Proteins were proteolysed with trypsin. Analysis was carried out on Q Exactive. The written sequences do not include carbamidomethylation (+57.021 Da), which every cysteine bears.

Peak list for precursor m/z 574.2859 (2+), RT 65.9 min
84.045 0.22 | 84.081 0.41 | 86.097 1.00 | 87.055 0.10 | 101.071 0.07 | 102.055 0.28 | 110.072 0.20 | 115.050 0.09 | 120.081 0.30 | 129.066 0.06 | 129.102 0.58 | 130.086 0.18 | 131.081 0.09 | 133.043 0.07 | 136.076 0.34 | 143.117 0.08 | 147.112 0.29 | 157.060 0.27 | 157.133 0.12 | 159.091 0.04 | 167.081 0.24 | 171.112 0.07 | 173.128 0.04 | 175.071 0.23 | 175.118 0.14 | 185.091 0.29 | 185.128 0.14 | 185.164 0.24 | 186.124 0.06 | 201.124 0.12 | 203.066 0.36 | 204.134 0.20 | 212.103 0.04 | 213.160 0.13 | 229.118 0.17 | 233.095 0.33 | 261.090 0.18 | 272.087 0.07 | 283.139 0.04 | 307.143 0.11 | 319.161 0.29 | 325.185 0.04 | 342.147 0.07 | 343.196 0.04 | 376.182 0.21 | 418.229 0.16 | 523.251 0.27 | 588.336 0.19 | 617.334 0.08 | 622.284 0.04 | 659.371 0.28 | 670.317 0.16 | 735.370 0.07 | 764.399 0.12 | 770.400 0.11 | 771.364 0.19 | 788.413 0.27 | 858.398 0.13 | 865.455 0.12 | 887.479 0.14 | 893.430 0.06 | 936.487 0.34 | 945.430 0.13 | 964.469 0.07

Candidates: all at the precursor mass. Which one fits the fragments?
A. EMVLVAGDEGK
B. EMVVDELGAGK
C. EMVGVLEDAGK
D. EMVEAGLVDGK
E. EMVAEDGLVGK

Final answer: D, EMVEAGLVDGK.

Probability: 0.99
Annotation: 84.045 -> immonium E-H2O; 84.081 -> immonium K-NH3; 86.097 -> immonium L/I; 102.055 -> a1; 129.102 -> y1-H2O; 130.086 -> y1-NH3; 147.112 -> y1; 186.124 -> y2-H2O; 204.134 -> y2; 233.095 -> a2; 261.090 -> b2; 319.161 -> y3; 342.147 -> b3-H2O; 418.229 -> y4; 588.336 -> y6; 659.371 -> y7; 770.400 -> y8-H2O; 788.413 -> y8; 887.479 -> y9